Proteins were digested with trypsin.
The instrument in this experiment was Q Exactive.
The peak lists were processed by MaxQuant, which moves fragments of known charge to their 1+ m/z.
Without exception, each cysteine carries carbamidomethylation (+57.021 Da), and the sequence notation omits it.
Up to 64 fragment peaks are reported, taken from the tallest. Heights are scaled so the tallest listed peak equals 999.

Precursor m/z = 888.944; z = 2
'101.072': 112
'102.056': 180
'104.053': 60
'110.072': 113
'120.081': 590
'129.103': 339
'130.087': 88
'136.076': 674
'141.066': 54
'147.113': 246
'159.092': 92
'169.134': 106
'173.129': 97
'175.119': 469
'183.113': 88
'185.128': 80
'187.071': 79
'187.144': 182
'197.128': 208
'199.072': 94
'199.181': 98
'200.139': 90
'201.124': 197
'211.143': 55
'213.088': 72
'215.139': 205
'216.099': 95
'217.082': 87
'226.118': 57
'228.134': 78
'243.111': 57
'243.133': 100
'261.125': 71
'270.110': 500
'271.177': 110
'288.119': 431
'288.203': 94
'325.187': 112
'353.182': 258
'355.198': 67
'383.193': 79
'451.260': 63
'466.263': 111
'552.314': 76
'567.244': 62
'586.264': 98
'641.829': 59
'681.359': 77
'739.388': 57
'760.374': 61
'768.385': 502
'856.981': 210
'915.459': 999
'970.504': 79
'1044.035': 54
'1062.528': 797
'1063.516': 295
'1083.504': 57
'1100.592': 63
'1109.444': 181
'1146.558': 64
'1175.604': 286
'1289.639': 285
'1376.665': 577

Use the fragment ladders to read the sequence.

The precursor ion at m/z 888.944 carries charge 2+, so its neutral mass is 1775.873 Da.

y ladder (C-terminus first), start = water + proton (19.018):
y1 175.119: +156.101 = R
y2 288.203: +113.084 = L/I
y3 451.260: +163.057 = Y
y4 552.314: +101.054 = T
y5 681.359: +129.045 = E
y6 768.385: +87.026 = S
y7 915.459: +147.074 = F
y8 1062.528: +147.069 = F
y9 1175.604: +113.076 = L/I
y10 1289.639: +114.035 = N
y11 1376.665: +87.026 = S
Gap between the last y ion and the whole peptide (MH+): 400.22 = a gap, not read here

b series | from N-terminus | start H+ (1.007):
b ion 187.071: +186.064 = perhaps W, or A + D, or E + G (order unknown)
b ion 288.119: +101.048 = T

b 288.119 plus y 1376.665 differs from the neutral mass plus two protons by 113.10 = L/I

These steps get as far as {186.064}TLSNLFFSETYLR, leaving the gaps open. Any L could be I.

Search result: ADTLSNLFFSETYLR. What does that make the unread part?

AD weighs 186.064, for the gap of 186.064.
Calculated mass 1775.873 Da; observed 1775.873 Da.

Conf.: 99%
Fragment assignments: 915.459 is y7, 1062.528 is y8, 136.076 is immonium Y, 120.081 is immonium F, 1376.665 is y11, 768.385 is y6, 270.110 is b3-18, 175.119 is y1, 288.119 is b3, 1175.604 is y9, 1289.639 is y10, 197.128 is TL-18 internal, 215.139 is TL internal, 201.124 is LS internal, 187.144 is TL-28 internal, 102.056 is immonium E, 271.177 is y2-17, 173.129 is LS-28 internal, 288.203 is y2, 199.072 is DT-18 internal, 200.139 is NL-28 internal, 183.113 is LS-18 internal, 217.082 is DT internal, 187.071 is b2, 383.193 is b4-18, 228.134 is NL internal, 681.359 is y5, 552.314 is y4, 451.260 is y3